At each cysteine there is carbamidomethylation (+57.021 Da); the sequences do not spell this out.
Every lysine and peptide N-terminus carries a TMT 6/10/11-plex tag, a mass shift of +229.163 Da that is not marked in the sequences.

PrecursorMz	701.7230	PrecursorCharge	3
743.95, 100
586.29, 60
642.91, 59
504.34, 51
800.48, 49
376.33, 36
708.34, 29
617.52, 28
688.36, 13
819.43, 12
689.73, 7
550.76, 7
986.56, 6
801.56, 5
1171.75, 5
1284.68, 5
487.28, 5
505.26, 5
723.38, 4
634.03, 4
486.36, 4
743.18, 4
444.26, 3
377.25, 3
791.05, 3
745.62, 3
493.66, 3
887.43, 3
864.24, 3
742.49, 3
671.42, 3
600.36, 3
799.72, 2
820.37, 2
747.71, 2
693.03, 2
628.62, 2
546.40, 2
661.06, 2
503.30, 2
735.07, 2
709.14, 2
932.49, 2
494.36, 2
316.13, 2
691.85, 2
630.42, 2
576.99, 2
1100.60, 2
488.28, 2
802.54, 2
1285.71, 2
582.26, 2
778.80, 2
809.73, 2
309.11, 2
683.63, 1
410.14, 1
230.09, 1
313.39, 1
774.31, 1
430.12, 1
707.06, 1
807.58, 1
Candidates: {"ENEGDLVNAIMALQK": "99%"}
Formula: C85[13C]8H157N21[15N]2O29S
Error: +1.2 ppm
Matched intensity: 85%
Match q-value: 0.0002
Order not fixed by the main ion series: E1-L6
Peak assignments: 376.33: y1, 504.34: y2, 617.52: y3, 688.36: y4, 819.43: y5, 932.49: y6, 887.43: b6, 986.56: b7, 1100.60: b8, 1171.75: b9, 586.29: b9 2+, 1284.68: b10, 642.91: b10 2+, 708.34: b11 2+, 743.95: b12 2+, 800.48: b13 2+, 486.36: y2-H2O, 487.28: y2-NH3, 671.42: y4-NH3, 742.49: y12-H2O 2+, 634.03: b10-H2O 2+, 735.07: b12-H2O 2+, 377.25: y1 isotope, 488.28: y2-NH3 isotope, 505.26: y2 isotope, 820.37: y5 isotope, 1285.71: b10 isotope

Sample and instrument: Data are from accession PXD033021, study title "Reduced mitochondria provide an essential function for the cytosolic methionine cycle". The sample under study is from Paratrimastix pyriformis. Conditions of this sample: material: cells; tmt channels: differential centrifugation subcellular fractions (LOPIT). Proteins were subjected to digestion with trypsin. Peptides were fragmented with CID and the spectra were recorded on Orbitrap Fusion. Fragment m/z values are accurate only to about 0.5.